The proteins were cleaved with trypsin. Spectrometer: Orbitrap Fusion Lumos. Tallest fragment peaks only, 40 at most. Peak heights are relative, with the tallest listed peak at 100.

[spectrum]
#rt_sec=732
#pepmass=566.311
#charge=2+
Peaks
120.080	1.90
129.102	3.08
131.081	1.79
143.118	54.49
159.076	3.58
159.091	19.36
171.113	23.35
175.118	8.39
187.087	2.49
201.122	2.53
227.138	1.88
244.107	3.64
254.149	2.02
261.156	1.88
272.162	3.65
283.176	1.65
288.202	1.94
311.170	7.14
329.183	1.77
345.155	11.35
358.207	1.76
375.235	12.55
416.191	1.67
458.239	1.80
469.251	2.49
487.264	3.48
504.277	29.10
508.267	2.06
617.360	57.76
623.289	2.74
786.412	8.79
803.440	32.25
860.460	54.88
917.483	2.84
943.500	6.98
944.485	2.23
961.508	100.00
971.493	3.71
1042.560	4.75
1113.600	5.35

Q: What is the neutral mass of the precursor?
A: Take the m/z, subtract 1.00728, multiply what remains by 2, and you get 1130.607 Da.

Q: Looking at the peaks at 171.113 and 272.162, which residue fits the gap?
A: The observed gap, 101.049, agrees with the residue mass of threonine (T), 101.048.

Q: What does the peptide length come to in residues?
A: Number of residues: 10.

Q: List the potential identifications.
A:
* AVTGWLESLR [near certain, 99%]

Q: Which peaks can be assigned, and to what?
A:
131.081: internal TG-CO
143.118: a2
159.076: internal TG
159.091: W immonium
171.113: b2
175.118: y1
201.122: internal VT
244.107: internal GW
254.149: b3-H2O
272.162: b3
288.202: y2
311.170: b4-H2O
329.183: b4
345.155: internal TGW
358.207: y3-NH3
375.235: y3
458.239: internal TGWL
504.277: y4
617.360: y5
786.412: y6-NH3
803.440: y6
860.460: y7
943.500: y8-H2O
944.485: y8-NH3
961.508: y8
1042.560: y9-H2O

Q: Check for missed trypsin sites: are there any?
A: Zero.

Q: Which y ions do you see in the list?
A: y1, y2, y3, y4, y5, y6, y7 and y8.

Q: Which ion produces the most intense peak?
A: m/z 961.508 is y8: the last 8 residues (TGWLESLR), charge 1+.